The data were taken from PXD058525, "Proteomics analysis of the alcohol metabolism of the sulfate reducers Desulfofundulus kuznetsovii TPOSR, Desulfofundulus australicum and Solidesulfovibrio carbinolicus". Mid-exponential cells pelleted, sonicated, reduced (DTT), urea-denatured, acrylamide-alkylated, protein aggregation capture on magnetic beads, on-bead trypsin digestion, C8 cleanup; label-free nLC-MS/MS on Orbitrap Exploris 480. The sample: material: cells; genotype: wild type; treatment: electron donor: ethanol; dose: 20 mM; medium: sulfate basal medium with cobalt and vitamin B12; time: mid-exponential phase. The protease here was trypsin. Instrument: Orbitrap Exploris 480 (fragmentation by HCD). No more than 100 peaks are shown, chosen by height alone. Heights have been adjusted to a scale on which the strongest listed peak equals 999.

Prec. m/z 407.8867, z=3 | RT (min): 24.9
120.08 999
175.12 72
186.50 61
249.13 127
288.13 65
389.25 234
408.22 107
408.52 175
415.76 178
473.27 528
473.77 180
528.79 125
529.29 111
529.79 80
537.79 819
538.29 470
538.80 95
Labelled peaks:
m/z 175.12: y1+ +R
m/z 389.25: y3+ +TL
m/z 415.76: y6++ +RWV
m/z 473.27: y7++ +D
m/z 537.79: y8++ +E
m/z 528.79: y8-H2O++
m/z 249.13: a2+
m/z 120.08: imm(F)
m/z 473.77: y7++ iso1
m/z 529.29: y8-H2O++ iso1
m/z 529.79: y8-H2O++ iso2
m/z 538.29: y8++ iso1
Suggested sequence: FEDRWVTLR (99%)
Modifications: none | Chemical formula: C56H84N16O15 | Calculated mass: 1220.6302 Da | Precursor error: +6.6 ppm | Matched intensity: 89% | Backbone bonds with an ion: 5 of 8 | Protein: Phosphoribosylformylglycinamidine synthase (C3Y92_11965, A0A4P6HRH7) | Protein positions: 138-146